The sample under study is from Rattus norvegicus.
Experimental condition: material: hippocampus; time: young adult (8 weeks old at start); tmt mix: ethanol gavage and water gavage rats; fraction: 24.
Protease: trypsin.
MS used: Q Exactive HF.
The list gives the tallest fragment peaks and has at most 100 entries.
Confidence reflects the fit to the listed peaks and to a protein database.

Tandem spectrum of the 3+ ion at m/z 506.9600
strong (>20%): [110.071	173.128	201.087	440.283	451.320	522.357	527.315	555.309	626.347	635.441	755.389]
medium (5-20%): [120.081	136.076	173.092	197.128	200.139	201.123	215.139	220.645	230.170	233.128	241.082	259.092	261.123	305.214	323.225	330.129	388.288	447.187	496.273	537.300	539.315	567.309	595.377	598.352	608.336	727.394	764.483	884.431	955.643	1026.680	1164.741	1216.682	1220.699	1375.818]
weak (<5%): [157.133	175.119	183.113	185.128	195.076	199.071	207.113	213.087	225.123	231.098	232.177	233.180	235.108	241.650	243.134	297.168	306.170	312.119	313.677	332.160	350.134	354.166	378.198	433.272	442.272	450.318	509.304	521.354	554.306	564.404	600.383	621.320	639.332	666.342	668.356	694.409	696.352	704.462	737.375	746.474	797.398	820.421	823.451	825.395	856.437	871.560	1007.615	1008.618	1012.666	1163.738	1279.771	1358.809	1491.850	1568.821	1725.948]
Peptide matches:
1. [TMTpro]-SYAEELAK[TMTpro], very high, 99%
Mods: a TMTpro tag on the N-terminus and a TMTpro tag on K8; Precursor mass error: -0.3 ppm; Explained intensity: 58%; Cleavages seen: 6 of 7; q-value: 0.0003; Protein match: Very-long-chain 3-oxoacyl-CoA reductase (Hsd17b12, Q6P7R8); Taxon: Rattus norvegicus; Stretches of unproven order: S1-Y2
Peak identities:
- y2, 522.357
- b2, 555.309
- y1, 451.320
- b3, 626.347
- a2, 527.315
- y3, 635.441
- b4, 755.389
- int(AE), 201.087
- b5, 884.431
- a3, 598.352
- y4, 764.483
- Y immonium, 136.076
- whole tag, 305.214
- int(EE), 259.092
- int(AE-28), 173.092
- int(EL-28), 215.139
- b2-18, 537.300
- int(AEE), 330.129
- a4, 727.394
- int(EE-18), 241.082
- b3-18, 608.336
- a5, 856.437
- y4-18, 746.474
- int(EE-28), 231.098
- int(LA-28), 157.133
- int(LA), 185.128
- int(EL-18), 225.123
- int(YA-28), 207.113
- int(AEE-18), 312.119
- b4-18, 737.375
- int(EL), 243.134
- int(YA), 235.108